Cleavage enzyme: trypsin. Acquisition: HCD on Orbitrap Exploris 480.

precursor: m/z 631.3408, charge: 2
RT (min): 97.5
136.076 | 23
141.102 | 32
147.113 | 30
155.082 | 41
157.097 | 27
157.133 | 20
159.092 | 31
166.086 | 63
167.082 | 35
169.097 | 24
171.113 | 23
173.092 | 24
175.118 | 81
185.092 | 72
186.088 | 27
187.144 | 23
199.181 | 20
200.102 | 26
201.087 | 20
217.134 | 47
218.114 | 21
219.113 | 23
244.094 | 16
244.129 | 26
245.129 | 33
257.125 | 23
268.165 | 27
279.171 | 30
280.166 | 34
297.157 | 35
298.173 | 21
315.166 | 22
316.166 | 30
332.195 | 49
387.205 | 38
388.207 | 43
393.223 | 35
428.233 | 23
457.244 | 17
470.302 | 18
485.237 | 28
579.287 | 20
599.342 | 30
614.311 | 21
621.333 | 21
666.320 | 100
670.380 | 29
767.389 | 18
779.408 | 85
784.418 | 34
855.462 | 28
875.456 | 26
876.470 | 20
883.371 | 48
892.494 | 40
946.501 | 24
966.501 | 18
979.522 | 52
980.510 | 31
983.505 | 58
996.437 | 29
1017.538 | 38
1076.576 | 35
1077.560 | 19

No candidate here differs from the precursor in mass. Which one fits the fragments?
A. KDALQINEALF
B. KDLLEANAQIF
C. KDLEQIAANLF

Choose B, KDLLEANAQIF. The b and y ions that match come to 5 for A, 10 for B and 5 for C.

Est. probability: 99%
Labelled peaks:
- 166.086: y1
- 244.129: b2
- 279.171: y2
- 428.233: b8^2+
- 470.302: b4
- 599.342: b5
- 670.380: b6
- 767.389: b7-NH3
- 784.418: b7
- 855.462: b8
- 966.501: b9-NH3
- 983.505: b9